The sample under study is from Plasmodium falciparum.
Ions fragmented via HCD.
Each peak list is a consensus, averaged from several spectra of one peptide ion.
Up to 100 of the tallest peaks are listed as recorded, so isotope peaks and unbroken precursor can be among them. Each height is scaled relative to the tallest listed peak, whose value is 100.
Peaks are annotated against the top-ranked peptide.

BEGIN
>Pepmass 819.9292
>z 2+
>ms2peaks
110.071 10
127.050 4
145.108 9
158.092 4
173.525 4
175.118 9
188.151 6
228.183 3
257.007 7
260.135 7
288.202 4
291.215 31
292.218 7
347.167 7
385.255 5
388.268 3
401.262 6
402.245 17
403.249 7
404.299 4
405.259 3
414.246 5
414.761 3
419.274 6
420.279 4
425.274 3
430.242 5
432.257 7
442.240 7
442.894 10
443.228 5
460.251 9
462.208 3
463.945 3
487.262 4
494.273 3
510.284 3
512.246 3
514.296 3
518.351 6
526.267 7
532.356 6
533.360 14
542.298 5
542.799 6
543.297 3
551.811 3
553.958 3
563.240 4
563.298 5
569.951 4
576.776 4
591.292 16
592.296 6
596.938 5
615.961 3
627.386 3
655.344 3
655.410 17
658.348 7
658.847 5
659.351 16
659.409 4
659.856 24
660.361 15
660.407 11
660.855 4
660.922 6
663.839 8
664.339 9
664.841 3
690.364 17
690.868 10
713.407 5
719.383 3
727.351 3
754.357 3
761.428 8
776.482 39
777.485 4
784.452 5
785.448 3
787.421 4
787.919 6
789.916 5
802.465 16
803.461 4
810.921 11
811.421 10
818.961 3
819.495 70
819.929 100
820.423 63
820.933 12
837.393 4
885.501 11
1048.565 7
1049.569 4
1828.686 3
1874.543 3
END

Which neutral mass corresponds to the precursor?
Mass (neutral) 1637.844 Da, computed as (m/z − 1.00728) × 2.

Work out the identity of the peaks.
175.12 (y1 +R), 518.35 (y3 +AK[+144.1021]), 655.41 (y4 +H), 784.45 (y5 +E), 885.50 (y6 +T), 1048.57 (y7 +Y), 690.36 (y10++ +SIM), 260.14 (b1 +[+144.1021]-D), 347.17 (b2 +S), 460.25 (b3 +I), 591.29 (b4 +M), 754.36 (b5 +Y), 158.09 (y1-NH3), 442.24 (b3-H2O), 837.39 (b6-H2O), 432.26 (a3), 563.30 (a4), 810.92 (precursor-H2O++), 819.93 (precursor++), 110.07 (immonium H), 145.11 (whole tag), 592.30 (b4 M+1), 690.87 (y10++ M+1), 785.45 (y5 M+1), 811.42 (precursor-H2O++ M+1), 820.42 (precursor++ M+1), 820.93 (precursor++ M+2), 1049.57 (y7 M+1)

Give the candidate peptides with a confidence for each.
[+144.1021]-DSIMYTEHAK[+144.1021]R [99%]

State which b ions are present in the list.
b1, b2, b3, b4 and b5.